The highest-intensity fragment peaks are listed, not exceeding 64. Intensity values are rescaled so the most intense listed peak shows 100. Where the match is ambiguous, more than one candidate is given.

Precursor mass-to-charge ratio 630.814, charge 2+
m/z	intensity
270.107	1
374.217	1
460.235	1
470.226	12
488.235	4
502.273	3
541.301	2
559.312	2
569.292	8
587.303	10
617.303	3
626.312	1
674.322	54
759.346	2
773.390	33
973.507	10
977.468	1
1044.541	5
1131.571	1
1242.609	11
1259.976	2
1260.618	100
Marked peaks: 374.217 = y3 +AQR, 502.273 = y4 +Q, 617.303 = y5 +D, 674.322 = y6 +G, 773.390 = y7 +V, 973.507 = y8 +K[Lactyl], 1044.541 = y9 +A, 1131.571 = y10 +S, 488.235 = b4, 587.303 = b5 +V, 759.346 = b7 +GD, 270.107 = b3-H2O, 470.226 = b4-H2O, 569.292 = b5-H2O, 626.312 = b6-H2O, 559.312 = a5, 1260.618 = parent
Best hit: ESAK[Lactyl]VGDQAQR (probable)
Molecular formula: C50H85N17O21; Matched intensity: 94%; Bonds covered: 8 of 10; Protein's organism: Mus musculus; Precursor neutral mass: 1259.613 Da

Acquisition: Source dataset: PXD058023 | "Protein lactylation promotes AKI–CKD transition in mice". The sample comes from Mus musculus. The sample: material: kidney. Cleavage enzyme: trypsin. Instrument: timsTOF Pro. The software merged each recognised isotope cluster into one peak at charge 1.